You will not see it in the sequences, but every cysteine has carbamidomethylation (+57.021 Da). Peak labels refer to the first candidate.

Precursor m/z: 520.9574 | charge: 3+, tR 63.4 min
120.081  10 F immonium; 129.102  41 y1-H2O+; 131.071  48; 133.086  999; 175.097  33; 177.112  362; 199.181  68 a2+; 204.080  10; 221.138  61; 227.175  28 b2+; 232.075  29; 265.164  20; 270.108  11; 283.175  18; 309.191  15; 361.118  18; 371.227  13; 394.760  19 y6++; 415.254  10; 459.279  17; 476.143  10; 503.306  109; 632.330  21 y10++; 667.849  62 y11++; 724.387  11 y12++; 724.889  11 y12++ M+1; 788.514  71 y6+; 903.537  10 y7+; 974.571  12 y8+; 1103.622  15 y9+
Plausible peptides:
- LLACEADPFRKLK | 0.99
Theoretical neutral mass: 1559.8494 Da | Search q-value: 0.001 | Source protein: Ankyrin repeat domain-containing protein 17 isoform X1 (LOC113496677, A0A7E5VUF2) | Measured neutral mass: 1559.850 Da | Cleavage: one end was not made by the enzyme

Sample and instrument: Derived from Trichoplusia ni. The sample: strain: High Five cells; material: purified recombinant human UBR4/KCMF1/CALM1 complex with copurified insect proteins; extract: HisTrap affinity and size-exclusion purification. Digestion enzyme: Asp-N. Instrument used: Orbitrap Exploris 480. Fragmentation used: HCD.